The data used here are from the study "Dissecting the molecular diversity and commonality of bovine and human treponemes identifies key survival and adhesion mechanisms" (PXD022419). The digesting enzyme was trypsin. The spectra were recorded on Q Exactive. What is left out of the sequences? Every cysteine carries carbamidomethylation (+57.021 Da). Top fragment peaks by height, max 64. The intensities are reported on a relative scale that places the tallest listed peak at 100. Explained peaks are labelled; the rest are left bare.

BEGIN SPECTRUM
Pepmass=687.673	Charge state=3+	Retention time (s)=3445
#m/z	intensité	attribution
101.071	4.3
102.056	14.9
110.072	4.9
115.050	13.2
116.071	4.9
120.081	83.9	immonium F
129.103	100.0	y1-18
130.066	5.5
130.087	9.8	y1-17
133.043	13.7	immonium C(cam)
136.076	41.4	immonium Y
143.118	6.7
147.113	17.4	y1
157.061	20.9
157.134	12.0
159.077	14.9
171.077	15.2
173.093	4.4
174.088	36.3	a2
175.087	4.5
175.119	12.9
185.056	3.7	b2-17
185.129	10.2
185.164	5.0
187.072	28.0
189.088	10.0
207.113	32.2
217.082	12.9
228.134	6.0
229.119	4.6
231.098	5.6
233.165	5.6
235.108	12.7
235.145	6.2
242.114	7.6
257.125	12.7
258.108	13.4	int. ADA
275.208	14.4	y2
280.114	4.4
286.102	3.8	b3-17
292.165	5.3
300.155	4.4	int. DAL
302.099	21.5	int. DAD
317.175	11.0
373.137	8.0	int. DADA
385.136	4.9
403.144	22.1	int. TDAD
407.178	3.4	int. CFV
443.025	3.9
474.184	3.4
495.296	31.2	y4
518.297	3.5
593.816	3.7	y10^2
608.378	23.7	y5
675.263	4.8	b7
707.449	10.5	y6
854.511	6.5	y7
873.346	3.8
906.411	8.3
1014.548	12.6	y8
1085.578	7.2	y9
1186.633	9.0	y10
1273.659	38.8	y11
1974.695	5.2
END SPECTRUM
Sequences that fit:
  NSTDADALSTACFVLGYKK, probability 99%
Mods: only the fixed ones | Chemical formula: C89H141N23O31S | Matched intensity: 61% | Bonds covered: 11 of 18 | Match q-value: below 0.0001 | Protein match: FAD:protein FMN transferase (apbE, A0A0B7GS75) | Neutral mass: 2059.997 Da | Residues whose order the peaks leave open: N1-A7, G16-Y17